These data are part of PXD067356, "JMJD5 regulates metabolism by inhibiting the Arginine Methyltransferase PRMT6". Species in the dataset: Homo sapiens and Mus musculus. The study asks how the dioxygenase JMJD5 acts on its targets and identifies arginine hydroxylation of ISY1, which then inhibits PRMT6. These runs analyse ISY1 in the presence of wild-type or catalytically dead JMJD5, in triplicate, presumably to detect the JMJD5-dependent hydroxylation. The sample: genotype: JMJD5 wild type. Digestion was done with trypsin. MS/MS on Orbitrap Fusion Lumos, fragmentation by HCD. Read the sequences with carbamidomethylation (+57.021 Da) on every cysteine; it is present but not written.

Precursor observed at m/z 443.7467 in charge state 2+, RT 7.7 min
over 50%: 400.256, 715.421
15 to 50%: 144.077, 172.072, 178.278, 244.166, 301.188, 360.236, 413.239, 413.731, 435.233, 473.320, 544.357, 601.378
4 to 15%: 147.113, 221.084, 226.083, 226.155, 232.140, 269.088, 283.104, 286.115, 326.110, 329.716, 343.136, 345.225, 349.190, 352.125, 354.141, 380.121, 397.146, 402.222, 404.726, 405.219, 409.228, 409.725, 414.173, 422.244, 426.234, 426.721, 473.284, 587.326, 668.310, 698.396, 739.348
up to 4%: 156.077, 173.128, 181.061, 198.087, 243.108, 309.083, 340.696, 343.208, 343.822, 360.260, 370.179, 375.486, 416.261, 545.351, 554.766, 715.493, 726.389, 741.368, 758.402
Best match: [Carbamyl]-QNGAIGRK
Confidence in the match: 85%
Mods: carbamylation on the N-terminus
Monoisotopic mass: 885.4781 Da
Explained intensity: 45%
Cleavages seen: 6 of 7
Neutral mass: 885.479 Da
Order taken from the database: G6-R7
Fragment ions:
a1: 144.077
y1: 147.113
b1: 172.072
internal NGA: 243.108
b2-NH3: 269.088
b2: 286.115
b3-NH3: 326.110
b3: 343.136
y3-NH3: 343.208
y3: 360.236
b4-NH3: 397.146
b4: 414.173
parent-NH3++: 435.233
y4: 473.320
y5: 544.357
y6: 601.378
y7-NH3: 698.396
y7: 715.421